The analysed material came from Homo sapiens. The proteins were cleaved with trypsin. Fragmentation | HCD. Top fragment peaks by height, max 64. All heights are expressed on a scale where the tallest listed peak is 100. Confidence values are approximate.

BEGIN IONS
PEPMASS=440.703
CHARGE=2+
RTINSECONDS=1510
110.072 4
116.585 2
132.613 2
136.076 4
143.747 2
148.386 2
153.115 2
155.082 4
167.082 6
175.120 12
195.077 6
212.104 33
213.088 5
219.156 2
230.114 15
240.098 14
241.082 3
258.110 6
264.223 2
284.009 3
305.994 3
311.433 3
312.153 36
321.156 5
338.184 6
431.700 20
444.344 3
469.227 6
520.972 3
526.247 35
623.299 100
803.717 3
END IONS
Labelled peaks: y5 at 623.299, y5 2+ at 312.153, y4 at 526.247, parent-H2O 2+ at 431.700, a2 at 230.114, b2-H2O at 240.098, y1 at 175.120, b2 at 258.110, y2 at 338.184, y3 at 469.227, y2-NH3 at 321.156, internal PG at 155.082, Imm-Y at 136.076, b2-NH3 at 241.082
Best hit: QEPGMYR
Match confidence: very strong
PTMs: none | Backbone bonds with an ion: 5 of 6 | From protein: ETS translocation variant 1 (ETV1, P50549) | Residues: 318-324 | Measured neutral mass: 879.391 Da | Order not fixed by the main ion series: Q1-E2